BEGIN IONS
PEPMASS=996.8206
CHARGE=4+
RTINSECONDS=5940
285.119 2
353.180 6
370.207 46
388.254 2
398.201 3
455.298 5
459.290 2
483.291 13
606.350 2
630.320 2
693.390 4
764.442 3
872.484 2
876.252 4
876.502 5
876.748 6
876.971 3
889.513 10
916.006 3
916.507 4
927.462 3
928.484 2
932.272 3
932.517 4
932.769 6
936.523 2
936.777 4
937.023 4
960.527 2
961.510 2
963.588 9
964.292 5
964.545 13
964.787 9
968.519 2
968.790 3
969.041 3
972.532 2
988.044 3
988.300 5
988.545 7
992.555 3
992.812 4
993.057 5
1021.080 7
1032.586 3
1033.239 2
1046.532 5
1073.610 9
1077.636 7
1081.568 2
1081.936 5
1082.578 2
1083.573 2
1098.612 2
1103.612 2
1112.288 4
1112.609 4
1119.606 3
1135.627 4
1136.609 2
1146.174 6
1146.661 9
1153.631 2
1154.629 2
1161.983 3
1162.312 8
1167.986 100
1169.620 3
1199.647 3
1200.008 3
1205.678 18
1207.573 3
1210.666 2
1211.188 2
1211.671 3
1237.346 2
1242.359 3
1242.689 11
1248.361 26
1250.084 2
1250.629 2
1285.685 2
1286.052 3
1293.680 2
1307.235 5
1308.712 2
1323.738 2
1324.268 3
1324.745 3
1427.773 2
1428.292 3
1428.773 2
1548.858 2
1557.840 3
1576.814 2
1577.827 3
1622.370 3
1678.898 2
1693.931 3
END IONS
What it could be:
1. LQQLPADFGRLVNLQHLDLLNNRLVTLPVSFAQLK [90%]
Modifications: none
Chemical formula: C182H299N51O49
Monoisotopic mass: 3983.2473 Da
Share of listed intensity explained: 61%
Bonds covered: 16 of 34
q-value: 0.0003
Protein match: Leucine-rich repeat-containing protein 59 (Lrrc59, Q922Q8)
Organism: Mus musculus
Peaks accounted for: 388.254 = y3, 459.290 = y4, 606.350 = y5, 693.390 = y6, 889.513 = y8, 963.588 = y17^2, 1021.080 = y18^2, 1077.636 = y19^2, 1146.174 = y20^2, 764.442 = y20^3, 1323.738 = y23^2, 1073.610 = y28^3, 1135.627 = y30^3, 1167.986 = y31^3, 1205.678 = y32^3, 1248.361 = y33^3, 936.523 = y33^4, 370.207 = b3, 483.291 = b4, 1693.931 = b15, 916.006 = b16^2, 972.532 = b17^2, 1032.586 = b27^3, 1242.359 = b33^3, 872.484 = y8-NH3, 353.180 = b3-NH3, 1548.858 = b14-NH3, 455.298 = a4, 992.555 = precursor-NH3^4, 630.320 = int(PVSFAQ), 916.507 = b16^2 M+1, 936.777 = y33^4 M+1, 937.023 = y33^4 M+2, 992.812 = precursor-NH3^4 M+1, 993.057 = precursor-NH3^4 M+2, 1242.689 = b33^3 M+1

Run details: Source organism: Mus musculus. NP40 lysis; anti-ARAF immunoprecipitation with protein-A magnetic beads; on-bead trypsin/LysC digestion; C18 StageTip desalting; nanoLC on a 50 cm C18 column; Q Exactive HF-X, data-dependent top-20 HCD, label-free. Sample conditions: strain: NRAS-mutated mouse melanoma cells; material: cultured melanoma cells; medium: HAM F-12 with 10% fetal bovine serum; extract: anti-ARAF immunoprecipitation, on-bead tryptic digest. Protein cleavage by trypsin. Fragment spectra were generated by HCD and measured on Q Exactive HF-X.